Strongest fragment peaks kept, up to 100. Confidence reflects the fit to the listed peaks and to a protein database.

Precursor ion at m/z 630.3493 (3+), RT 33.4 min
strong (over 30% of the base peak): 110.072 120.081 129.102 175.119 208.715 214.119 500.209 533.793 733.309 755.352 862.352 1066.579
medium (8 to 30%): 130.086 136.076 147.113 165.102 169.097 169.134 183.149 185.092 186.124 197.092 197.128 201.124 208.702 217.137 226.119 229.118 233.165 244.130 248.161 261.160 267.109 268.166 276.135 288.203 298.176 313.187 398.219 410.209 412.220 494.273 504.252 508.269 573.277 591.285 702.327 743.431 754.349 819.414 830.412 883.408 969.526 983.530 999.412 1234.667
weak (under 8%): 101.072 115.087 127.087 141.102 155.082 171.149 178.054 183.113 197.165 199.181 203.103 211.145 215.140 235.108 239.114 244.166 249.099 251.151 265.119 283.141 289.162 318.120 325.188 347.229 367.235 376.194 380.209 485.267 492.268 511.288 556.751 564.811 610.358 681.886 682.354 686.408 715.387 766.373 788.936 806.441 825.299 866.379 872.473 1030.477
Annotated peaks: 147.113 = y1 | 248.161 = y2 | 347.229 = y3 | 686.408 = y6 | 743.431 = y7 | 872.473 = y8 | 969.526 = y9 | 485.267 = y9^2+ | 1066.579 = y10 | 533.793 = y10^2+ | 1234.667 = y12 | 681.886 = y13^2+ | 788.936 = y15^2+ | 214.119 = b2 | 313.187 = b3 | 129.102 = y1-18 | 130.086 = y1-17 | 197.092 = b2-17 | 806.441 = b8-17 | 564.811 = b11-18^2+ | 186.124 = a2 | 268.166 = int GPL | 412.220 = int DKPA
Best candidate: VNVVDKPAPPEGPLEVTK
Estimated confidence: high, 99%
Alternatives: none in contention
Elemental formula: C85H141N21O27
Monoisotopic mass: 1888.0306 Da
Precursor mass error: -2.4 ppm
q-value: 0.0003
Observed mass: 1888.026 Da
Stretches of unproven order: V1-N2, V4-D5, P7-A8, P13-E15

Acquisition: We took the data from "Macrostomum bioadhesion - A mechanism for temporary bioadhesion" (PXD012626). Organism of origin: Macrostomum lignano. Sample conditions: strain: DV1; material: tail tissue; extract: deglycosylated. The peptides result from digestion with trypsin. Tandem mass spectra were obtained on Q Exactive by means of HCD fragmentation.